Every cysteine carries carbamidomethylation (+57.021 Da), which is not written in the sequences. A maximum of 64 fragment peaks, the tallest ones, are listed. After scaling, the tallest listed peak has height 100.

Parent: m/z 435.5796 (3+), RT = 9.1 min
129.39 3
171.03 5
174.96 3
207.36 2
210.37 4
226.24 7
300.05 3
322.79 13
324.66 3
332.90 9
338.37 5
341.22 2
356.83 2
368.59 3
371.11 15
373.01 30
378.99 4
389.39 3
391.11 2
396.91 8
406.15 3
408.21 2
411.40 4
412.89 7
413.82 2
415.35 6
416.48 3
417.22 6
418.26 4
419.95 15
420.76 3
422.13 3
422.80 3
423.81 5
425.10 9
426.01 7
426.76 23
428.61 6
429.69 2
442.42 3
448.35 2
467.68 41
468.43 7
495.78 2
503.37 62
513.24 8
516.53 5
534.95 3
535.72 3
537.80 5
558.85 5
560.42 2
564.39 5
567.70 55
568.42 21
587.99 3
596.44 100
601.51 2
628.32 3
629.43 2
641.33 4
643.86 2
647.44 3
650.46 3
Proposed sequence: LGEAAAQPHRVR (99%)
Modifications: none; Elemental formula: C55H93N21O16; Error: +4.6 ppm; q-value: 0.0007; Precursor neutral mass: 1303.717 Da
Labelled peaks: b2 at 171.03, b3 at 300.05, y5++ at 332.90, b4 at 371.11, y10-H2O+++ at 373.01, y8++ at 467.68, y9++ at 503.37, b6 at 513.24, y10++ at 567.70, y11++ at 596.44, b7 at 641.33

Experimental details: Enzyme used for proteolysis: trypsin. Note that the data were acquired on LTQ Orbitrap with CID fragmentation. Low-resolution MS/MS; allow 0.5 m/z on fragment masses.